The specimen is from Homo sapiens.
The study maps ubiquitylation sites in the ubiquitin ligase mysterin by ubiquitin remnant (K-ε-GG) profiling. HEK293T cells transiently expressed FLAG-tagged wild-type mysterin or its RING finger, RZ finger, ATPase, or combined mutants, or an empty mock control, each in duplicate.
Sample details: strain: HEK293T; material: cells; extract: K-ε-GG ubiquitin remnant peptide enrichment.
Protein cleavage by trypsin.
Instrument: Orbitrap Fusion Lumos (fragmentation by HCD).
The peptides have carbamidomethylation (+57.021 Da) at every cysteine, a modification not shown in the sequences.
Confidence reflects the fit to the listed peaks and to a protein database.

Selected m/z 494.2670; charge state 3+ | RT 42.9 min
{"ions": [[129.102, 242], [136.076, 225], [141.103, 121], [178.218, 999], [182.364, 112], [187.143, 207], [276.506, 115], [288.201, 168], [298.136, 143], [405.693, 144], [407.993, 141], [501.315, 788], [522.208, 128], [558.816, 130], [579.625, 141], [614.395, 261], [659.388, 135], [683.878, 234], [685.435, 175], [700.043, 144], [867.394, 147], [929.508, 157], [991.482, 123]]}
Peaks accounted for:
288.201 → y2
501.315 → y4
614.395 → y5
685.435 → y6
929.508 → y8
867.394 → b7
Call: K[GG]ATHDEAINVLR
How sure: probable
Modifications: a diglycine remnant of ubiquitin on K1
Monoisotopic mass: 1479.7794 Da
Precursor mass error: -0.1 ppm
Intensity explained: 33%
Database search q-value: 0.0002
Protein: Multiple PDZ domain protein (MPDZ, O75970)
Observed mass: 1479.779 Da
Order taken from the database: K1-H4, D5-E6, N9-V10, L11-R12